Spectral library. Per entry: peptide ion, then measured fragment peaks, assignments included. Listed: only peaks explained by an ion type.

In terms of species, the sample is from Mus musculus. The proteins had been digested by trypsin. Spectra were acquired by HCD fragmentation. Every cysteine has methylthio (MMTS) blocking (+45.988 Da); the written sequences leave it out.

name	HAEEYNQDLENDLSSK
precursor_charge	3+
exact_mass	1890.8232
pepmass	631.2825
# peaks
136.076 ... 75 "immonium Y", 147.113 ... 21 "y1", 173.129 ... 18 "internal LS-CO", 201.124 ... 24 "internal LS", 209.103 ... 40 "b2",
215.139 ... 17 "internal LE-CO", 234.145 ... 24 "y2", 243.134 ... 7 "internal LE", 244.093 ... 8 "internal QD", 278.114 ... 7 "internal YN",
320.135 ... 18 "b3-H2O", 321.177 ... 46 "y3", 338.146 ... 21 "b3", 372.650 ... 7 "b6 2+", 434.261 ... 18 "y4",
467.189 ... 86 "b4", 485.680 ... 19 "b8-NH3 2+", 549.286 ... 18 "y5", 612.241 ... 29 "b5-H2O", 663.337 ... 61 "y6",
744.294 ... 48 "b6", 774.361 ... 27 "y7-H2O", 775.354 ... 13 "y7-NH3", 792.373 ... 100 "y7", 905.460 ... 61 "y8",
970.356 ... 33 "b8-NH3", 987.380 ... 64 "b8", 1020.486 ... 64 "y9"
Match probability: 0.99